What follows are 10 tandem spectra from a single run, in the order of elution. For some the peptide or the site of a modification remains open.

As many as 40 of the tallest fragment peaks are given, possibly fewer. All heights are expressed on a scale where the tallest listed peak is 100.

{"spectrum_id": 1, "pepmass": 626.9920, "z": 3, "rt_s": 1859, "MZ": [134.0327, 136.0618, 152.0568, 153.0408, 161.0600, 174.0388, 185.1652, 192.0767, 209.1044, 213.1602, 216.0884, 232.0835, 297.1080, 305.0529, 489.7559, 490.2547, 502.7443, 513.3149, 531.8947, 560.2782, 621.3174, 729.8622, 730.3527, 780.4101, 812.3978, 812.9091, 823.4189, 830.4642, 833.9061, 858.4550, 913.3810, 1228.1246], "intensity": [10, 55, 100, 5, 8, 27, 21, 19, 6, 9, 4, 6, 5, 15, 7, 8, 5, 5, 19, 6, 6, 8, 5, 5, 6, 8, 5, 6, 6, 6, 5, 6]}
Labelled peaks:
- y7, 780.41
- y9^2+ +PT, 489.76
- y13^2+, 729.86
- y15^2+ +AH, 833.91
- b2 +VI, 213.16
- b12^2+, 621.32
- a2, 185.17
- y9^2+ M+1, 490.25
Match: VIAHGK[+43.0058]DHPTAATKM[+15.9949]SR
Assignment confidence: doubtful
Lower-ranked matches: VIAHGKDHPTAATK[+43.0058]M[+15.9949]SR [doubtful]
Measured neutral mass: 1877.954 Da

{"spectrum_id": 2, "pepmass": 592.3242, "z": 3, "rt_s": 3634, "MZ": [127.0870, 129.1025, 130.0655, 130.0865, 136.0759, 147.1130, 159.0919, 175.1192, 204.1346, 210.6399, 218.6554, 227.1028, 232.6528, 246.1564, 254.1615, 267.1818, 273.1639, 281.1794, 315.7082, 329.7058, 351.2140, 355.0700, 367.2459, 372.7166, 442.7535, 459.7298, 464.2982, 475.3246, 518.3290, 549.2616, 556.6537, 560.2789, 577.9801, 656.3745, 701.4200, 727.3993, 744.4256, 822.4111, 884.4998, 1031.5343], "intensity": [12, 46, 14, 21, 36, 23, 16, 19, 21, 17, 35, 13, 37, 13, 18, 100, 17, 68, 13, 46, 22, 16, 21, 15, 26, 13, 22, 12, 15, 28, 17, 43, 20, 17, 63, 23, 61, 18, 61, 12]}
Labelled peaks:
- y1 +K, 147.11
- y4 +SLK[+43.0058], 518.33
- y6 +PE, 744.43
- y6^2+, 372.72
- b3 +LPR, 367.25
- b4 +P, 464.30
- b4^2+, 232.65
- b5^2+ +P, 281.18
- b6^2+ +P, 329.71
- b8 +PE, 884.50
- b8^2+, 442.75
- b9 +M[+15.9949], 1031.53
- y1-18, 129.10
- y1-17, 130.09
- y6-17, 727.40
- b3-18^2+, 175.12
- internal PE, 227.10
- internal PR, 254.16
- internal PRP, 351.21
Match: LPRPPPPEM[+15.9949]PESLK[+43.0058]K
Assignment confidence: fairly confident
Modified residues: oxidation on M9 and carbamylation on K14 | Bond coverage: 8 of 14 | Protein's organism: Homo sapiens | Measured neutral mass: 1773.951 Da

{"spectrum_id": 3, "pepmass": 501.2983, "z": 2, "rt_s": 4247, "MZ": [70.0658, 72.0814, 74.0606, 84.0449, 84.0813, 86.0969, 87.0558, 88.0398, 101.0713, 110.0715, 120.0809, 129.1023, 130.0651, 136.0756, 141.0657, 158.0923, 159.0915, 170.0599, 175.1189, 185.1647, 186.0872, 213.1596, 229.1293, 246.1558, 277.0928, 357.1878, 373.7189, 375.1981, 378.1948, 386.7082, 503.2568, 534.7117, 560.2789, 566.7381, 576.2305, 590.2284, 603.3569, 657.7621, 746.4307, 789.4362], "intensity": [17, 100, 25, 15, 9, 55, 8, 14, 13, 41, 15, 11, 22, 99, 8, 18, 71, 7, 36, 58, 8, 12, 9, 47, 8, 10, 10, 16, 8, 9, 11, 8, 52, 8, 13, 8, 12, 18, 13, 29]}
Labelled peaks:
- y1 +R, 175.12
- y5, 603.36
- y6 +W, 789.44
- b2 +VI, 213.16
- y1-17, 158.09
- y6-17^2+, 386.71
- a2, 185.16
- internal GK[+43.0058], 229.13
- Imm-V, 72.08
- Imm-T, 74.06
- Imm-L/I, 86.10
- Imm-W, 159.09
Match: VIWGK[+43.0058]VTR
Assignment confidence: tentative
Measured neutral mass: 1000.582 Da

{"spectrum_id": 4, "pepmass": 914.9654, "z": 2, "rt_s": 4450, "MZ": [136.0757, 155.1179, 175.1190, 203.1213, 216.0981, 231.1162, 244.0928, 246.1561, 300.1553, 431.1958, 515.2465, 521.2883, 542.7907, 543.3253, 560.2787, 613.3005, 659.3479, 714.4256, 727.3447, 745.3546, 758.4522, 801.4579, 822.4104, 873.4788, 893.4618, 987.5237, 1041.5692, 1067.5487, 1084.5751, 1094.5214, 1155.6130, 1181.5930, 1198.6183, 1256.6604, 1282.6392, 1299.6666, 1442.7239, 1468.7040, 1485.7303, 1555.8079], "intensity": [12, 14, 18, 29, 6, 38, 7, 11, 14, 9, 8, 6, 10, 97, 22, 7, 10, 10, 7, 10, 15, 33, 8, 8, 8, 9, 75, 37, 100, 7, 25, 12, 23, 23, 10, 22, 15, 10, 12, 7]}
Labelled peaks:
- y1 +R, 175.12
- y5, 543.33
- y6 +K[+43.0058], 714.43
- y7 +S, 801.46
- y9 +AD, 987.52
- y10 +P, 1084.58
- y10^2+, 542.79
- y11 +N, 1198.62
- y12 +T, 1299.67
- y14 +GE, 1485.73
- b2 +VM, 231.12
- b7, 745.35
- y10-17, 1067.55
- y11-17, 1181.59
- y12-17, 1282.64
- y14-17, 1468.70
- b6-18, 613.30
- b7-18, 727.34
- a2, 203.12
- internal TN, 216.10
- internal LGE, 300.16
- internal MLGE, 431.20
Match: VMLGETNPADSK[+43.0058]PGTIR
Assignment confidence: fairly confident
Modified residues: carbamylation on K12 | Bond coverage: 10 of 16 | Measured neutral mass: 1827.916 Da

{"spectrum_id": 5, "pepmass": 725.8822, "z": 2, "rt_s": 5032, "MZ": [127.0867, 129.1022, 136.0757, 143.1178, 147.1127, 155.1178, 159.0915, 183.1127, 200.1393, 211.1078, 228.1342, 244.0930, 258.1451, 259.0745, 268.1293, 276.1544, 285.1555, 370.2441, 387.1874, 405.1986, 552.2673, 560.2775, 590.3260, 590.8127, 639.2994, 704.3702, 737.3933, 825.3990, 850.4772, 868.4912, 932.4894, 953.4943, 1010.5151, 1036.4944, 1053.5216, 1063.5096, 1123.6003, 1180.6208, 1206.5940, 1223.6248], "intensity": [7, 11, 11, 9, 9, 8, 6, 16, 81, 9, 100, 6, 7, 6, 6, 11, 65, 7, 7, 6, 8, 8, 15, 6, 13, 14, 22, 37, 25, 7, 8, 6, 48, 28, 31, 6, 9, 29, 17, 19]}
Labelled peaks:
- y1 +K, 147.11
- y2 +E, 276.15
- y3 +E, 405.20
- y4 +F, 552.27
- y5 +S, 639.30
- y7 +VS, 825.40
- y9 +GK[+43.0058], 1053.52
- y11 +GI, 1223.62
- b2 +NL, 228.13
- b3 +G, 285.16
- y1-18, 129.10
- y2-18, 258.15
- y3-18, 387.19
- y9-17, 1036.49
- y11-17, 1206.59
- b2-17, 211.11
- b3-17, 268.13
- a2, 200.14
Match: NLGIGK[+43.0058]VSSFEEK
Assignment confidence: fairly confident
Modified residues: carbamylation on K6 | Bond coverage: 9 of 12 | Protein's organism: Homo sapiens | Measured neutral mass: 1449.750 Da

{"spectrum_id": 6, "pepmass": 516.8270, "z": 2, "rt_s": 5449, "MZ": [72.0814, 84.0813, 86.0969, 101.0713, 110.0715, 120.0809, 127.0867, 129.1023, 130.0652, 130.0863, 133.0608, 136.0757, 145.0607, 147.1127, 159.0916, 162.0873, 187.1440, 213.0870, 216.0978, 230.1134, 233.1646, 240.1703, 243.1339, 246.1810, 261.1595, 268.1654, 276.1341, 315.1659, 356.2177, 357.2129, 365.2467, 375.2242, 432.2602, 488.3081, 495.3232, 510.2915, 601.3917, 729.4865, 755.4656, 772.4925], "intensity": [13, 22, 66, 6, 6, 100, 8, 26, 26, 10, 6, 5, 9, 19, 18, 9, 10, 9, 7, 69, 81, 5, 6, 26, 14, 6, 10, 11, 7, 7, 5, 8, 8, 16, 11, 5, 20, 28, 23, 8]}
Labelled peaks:
- y1 +K, 147.11
- y2 +V, 246.18
- y3 +E, 375.22
- y4 +I, 488.31
- y5 +I, 601.39
- y6 +K[+43.0058], 772.49
- b2 +FI, 261.16
- b3 +K[+43.0058], 432.26
- y1-18, 129.10
- y1-17, 130.09
- y3-18, 357.21
- y6-17, 755.47
- a2, 233.16
- internal IE, 243.13
- internal IIE, 356.22
- Imm-V, 72.08
- Imm-K-17, 84.08
- Imm-L/I, 86.10
- Imm-F, 120.08
Match: FIK[+43.0058]IIEVK
Assignment confidence: fairly confident
Modified residues: carbamylation on K3 | Bond coverage: 6 of 7 | Protein's organism: Homo sapiens | Measured neutral mass: 1031.639 Da

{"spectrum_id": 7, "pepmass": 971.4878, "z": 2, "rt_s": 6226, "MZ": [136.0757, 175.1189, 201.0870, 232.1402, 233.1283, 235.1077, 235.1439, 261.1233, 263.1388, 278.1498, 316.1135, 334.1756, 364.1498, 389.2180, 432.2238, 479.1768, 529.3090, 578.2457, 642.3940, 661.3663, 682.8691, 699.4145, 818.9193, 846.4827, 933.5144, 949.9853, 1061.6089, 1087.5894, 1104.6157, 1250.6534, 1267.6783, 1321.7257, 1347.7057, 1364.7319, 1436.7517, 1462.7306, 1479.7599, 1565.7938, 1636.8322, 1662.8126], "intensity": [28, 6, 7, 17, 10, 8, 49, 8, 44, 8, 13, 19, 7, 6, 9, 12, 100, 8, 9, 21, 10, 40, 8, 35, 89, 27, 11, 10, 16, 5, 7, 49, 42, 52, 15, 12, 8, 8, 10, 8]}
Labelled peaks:
- y1 +R, 175.12
- y2 +G, 232.14
- y5 +PSI, 529.31
- y6 +L, 642.39
- y7 +G, 699.41
- y8 +F, 846.48
- y9 +S, 933.51
- y10 +K[+43.0058], 1104.62
- y11 +Y, 1267.68
- y12 +P, 1364.73
- y12^2+, 682.87
- y13 +D, 1479.76
- b2 +VY, 263.14
- b3 +A, 334.18
- b5 +ED, 578.25
- y10-17, 1087.59
- y11-17, 1250.65
- y12-17, 1347.71
- y13-17, 1462.73
- y15-17, 1662.81
- a2, 235.14
- internal AE, 201.09
- internal PY-28, 233.13
- internal YA, 235.11
- internal PY, 261.12
- internal AED, 316.11
- internal YAE, 364.15
- internal PYK[+43.0058], 432.22
- internal YAED, 479.18
- Imm-Y, 136.08
Match: VYAEDPYK[+43.0058]SFGLPSIGR
Assignment confidence: fairly confident
Modified residues: carbamylation on K8 | Bond coverage: 13 of 16 | Protein's organism: Homo sapiens | Measured neutral mass: 1940.961 Da

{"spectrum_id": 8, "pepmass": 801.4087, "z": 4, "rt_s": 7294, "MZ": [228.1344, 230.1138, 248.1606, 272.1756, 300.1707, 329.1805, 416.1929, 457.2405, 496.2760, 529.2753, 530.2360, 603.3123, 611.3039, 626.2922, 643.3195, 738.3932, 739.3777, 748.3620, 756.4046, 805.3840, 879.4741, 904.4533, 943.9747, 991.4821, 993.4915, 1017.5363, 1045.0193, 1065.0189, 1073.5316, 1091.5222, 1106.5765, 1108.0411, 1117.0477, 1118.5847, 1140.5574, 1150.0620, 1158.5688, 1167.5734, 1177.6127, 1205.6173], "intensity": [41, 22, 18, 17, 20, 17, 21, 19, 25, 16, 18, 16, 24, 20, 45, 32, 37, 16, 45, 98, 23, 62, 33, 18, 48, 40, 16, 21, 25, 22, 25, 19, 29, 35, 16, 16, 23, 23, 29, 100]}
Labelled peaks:
- y2 +TK, 248.16
- y4 +TF, 496.28
- y5 +D, 611.30
- y6 +H, 748.36
- y7 +G, 805.38
- y8 +V, 904.45
- y9 +L, 1017.54
- y10 +T, 1118.58
- y11 +S, 1205.62
- y11^2+, 603.31
- y17^2+, 943.97
- y19^2+ +TT, 1045.02
- y20^2+ +G, 1073.53
- y21^2+ +S, 1117.05
- y22^2+ +T, 1167.57
- b2 +IN, 228.13
- b3 +T, 329.18
- b4 +Q, 457.24
- b5 +W, 643.32
- b6 +L, 756.40
- y20-17^2+, 1065.02
- y21-18^2+, 1108.04
- y22-18^2+, 1158.57
- b5-17, 626.29
- b6-18, 738.39
- b6-17, 739.38
- internal TQ, 230.11
- internal WL-28, 272.18
- internal WL, 300.17
- internal TQW, 416.19
- internal TQWL, 529.28
- internal NTQW, 530.24
Match: INTQWLLTSGTTE[-18.0106]ANAWKSTLVGHDTFTK
Assignment confidence: tentative
Lower-ranked matches: INTQWLLTSGT[-18.0106]TEANAWKSTLVGHDTFTK [doubtful]; INTQWLLTSGTT[-18.0106]EANAWKSTLVGHDTFTK [doubtful]
Measured neutral mass: 3201.606 Da

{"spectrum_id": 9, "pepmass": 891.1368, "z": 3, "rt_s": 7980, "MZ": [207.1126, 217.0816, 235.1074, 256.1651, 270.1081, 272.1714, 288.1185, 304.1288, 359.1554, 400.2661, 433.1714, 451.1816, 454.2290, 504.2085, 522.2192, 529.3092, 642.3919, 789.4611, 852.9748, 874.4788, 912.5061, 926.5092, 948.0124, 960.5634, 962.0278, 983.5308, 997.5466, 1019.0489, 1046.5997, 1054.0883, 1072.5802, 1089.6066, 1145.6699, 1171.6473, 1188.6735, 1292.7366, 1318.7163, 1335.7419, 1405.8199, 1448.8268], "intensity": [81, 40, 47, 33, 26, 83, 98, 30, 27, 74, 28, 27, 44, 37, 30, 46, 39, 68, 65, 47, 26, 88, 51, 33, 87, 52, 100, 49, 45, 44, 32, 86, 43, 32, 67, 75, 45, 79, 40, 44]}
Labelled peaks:
- y2 +PR, 272.17
- y3 +K, 400.27
- y4 +E, 529.31
- y5 +I, 642.39
- y6 +F, 789.46
- y7 +K[+43.0058], 960.56
- y8 +E, 1089.61
- y9 +V, 1188.67
- y10 +F, 1335.74
- y11 +L, 1448.83
- y15^2+, 874.48
- y16^2+ +F, 948.01
- y17^2+ +A, 983.53
- y18^2+ +A, 1019.05
- b2 +AY, 235.11
- b4 +SE, 451.18
- b5 +A, 522.22
- y8-17, 1072.58
- y9-17, 1171.65
- y10-17, 1318.72
- b3-18, 304.13
- b4-18, 433.17
- b5-18, 504.21
- a2, 207.11
- internal SE, 217.08
- internal ALA, 256.17
- internal SEA-18, 270.11
- internal SEA, 288.12
Match: AYSEALAAFGNGALFVEK[+43.0058]FIEKPR
Assignment confidence: fairly confident
Modified residues: carbamylation on K18 | Bond coverage: 17 of 23 | Protein's organism: Homo sapiens | Measured neutral mass: 2670.389 Da

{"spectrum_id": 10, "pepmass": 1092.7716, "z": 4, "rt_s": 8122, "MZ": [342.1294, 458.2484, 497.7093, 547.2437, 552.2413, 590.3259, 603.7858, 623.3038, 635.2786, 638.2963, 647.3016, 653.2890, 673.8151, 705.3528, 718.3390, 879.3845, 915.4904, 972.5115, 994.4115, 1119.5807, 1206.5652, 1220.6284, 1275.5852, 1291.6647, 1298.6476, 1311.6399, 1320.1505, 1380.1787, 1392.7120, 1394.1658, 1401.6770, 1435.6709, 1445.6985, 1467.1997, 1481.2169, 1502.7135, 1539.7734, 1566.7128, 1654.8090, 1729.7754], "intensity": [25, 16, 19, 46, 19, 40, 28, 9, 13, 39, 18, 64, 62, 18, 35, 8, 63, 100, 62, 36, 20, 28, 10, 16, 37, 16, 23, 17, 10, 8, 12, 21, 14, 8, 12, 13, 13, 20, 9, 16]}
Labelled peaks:
- y5, 590.33
- y6 +D, 705.35
- y8 +PL, 915.49
- y8^2+, 458.25
- y9 +G, 972.51
- y10 +F, 1119.58
- y11 +T, 1220.63
- y12 +A, 1291.66
- y13 +T, 1392.71
- y14 +F, 1539.77
- y15 +D, 1654.81
- y23^2+, 1320.15
- y24^2+ +Y, 1401.68
- y25^2+ +M, 1467.20
- y26^2+ +A, 1502.71
- b5, 552.24
- b6 +T, 653.29
- b8 +PE, 879.38
- b9 +D, 994.41
- b9^2+, 497.71
- b10^2+ +V, 547.24
- b11 +L, 1206.57
- b11^2+, 603.79
- b12^2+ +S, 647.30
- b14 +AA, 1435.67
- b14^2+, 718.34
- b15 +M, 1566.71
- b16 +Y, 1729.78
- y23-17^2+, 1311.64
- b6-18, 635.28
- b12-18, 1275.59
- b12-18^2+, 638.30
- b13-18^2+, 673.82
- internal PED, 342.13
Match: HGEEVTPEDVLSAAMYPDVFAHFK[+43.0058]DFTATFGPLDSLNTR
Assignment confidence: fairly confident
Modified residues: carbamylation on K24 | Bond coverage: 21 of 38 | Protein's organism: Homo sapiens | Measured neutral mass: 4367.057 Da

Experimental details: The sample derives from Homo sapiens. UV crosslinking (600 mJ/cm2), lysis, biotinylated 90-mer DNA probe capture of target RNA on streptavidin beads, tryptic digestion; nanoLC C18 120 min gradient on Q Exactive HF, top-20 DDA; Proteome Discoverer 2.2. Recorded for this sample: strain: SH-SY5Y; material: cells; genotype: stably expressing Tau minigene; treatment: Tau minigene pre-mRNA probe pull-down; extract: RNA antisense purification after UV crosslinking. The proteins underwent trypsin digestion. Fragmentation was carried out by HCD, with Q Exactive HF as the instrument.